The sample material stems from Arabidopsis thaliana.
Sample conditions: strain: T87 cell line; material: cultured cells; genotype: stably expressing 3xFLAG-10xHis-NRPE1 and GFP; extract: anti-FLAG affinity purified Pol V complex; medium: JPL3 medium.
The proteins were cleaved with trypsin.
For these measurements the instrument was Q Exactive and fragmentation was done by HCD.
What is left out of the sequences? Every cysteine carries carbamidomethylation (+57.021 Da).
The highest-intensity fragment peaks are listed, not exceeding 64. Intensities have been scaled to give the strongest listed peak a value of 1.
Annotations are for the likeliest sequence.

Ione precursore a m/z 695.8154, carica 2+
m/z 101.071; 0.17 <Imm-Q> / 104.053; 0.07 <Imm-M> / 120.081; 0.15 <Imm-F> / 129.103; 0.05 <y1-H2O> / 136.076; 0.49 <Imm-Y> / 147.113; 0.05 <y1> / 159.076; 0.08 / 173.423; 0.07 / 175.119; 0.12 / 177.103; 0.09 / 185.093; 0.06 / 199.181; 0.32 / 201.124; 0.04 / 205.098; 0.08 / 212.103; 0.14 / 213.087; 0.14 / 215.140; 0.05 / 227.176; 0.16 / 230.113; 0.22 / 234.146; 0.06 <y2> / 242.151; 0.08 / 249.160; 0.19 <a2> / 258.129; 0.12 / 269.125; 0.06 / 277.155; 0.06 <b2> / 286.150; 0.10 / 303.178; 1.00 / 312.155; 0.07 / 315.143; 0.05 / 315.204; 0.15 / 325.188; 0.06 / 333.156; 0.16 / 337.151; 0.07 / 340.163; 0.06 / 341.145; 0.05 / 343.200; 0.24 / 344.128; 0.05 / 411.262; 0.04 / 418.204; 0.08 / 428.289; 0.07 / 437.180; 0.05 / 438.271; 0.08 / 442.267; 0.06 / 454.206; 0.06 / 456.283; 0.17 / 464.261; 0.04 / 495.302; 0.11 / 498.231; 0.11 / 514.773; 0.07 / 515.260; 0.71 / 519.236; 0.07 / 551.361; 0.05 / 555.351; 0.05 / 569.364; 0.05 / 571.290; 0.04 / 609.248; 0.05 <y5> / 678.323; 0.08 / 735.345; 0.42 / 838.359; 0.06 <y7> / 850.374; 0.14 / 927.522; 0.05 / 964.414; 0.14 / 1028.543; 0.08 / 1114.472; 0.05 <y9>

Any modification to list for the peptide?
No, none.

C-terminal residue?
K = lysine.

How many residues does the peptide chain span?
Residues: 11.

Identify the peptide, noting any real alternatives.
YLFETQMDESK
Match probability: 0.99
Lower-ranked matches: none